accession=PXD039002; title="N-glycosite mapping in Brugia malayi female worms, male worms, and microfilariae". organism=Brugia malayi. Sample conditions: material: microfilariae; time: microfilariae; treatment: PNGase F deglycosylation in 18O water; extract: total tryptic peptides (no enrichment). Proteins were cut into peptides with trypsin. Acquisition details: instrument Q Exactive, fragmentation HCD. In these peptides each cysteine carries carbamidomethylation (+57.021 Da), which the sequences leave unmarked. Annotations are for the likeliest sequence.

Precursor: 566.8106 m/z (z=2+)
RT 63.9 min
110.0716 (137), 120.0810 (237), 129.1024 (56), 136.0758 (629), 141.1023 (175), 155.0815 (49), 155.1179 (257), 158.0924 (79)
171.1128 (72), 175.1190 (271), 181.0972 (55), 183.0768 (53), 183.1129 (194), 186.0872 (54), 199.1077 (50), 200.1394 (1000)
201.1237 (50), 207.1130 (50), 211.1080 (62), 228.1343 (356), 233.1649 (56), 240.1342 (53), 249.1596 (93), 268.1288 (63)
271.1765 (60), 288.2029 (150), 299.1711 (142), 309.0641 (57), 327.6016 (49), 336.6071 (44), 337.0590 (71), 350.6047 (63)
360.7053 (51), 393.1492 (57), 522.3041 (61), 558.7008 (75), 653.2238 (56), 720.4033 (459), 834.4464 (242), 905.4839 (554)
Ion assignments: 175.1190 y_1, 288.2029 y_2, 522.3041 y_4, 720.4033 y_6, 360.7053 y_6²⁺, 834.4464 y_7, 905.4839 y_8, 228.1343 b_2, 299.1711 b_3, 158.0924 y_1-NH3, 211.1080 b_2-NH3, 200.1394 a_2, 271.1765 a_3, 171.1128 internal PT-CO, 181.0972 internal PT-H2O, 186.0872 internal AN, 199.1077 internal PT, 120.0810 immonium F
Leading candidate: NIANPTSFIR
P(correct): 99%
Modifications: none | Elemental formula: C50H81N15O15 | Calculated mass: 1131.6037 Da | Precursor error: +2.6 ppm | Explained intensity: 62% | Neutral mass: 1131.607 Da | Residues the ladder does not order: N1-I2, P5-T6, S7-F8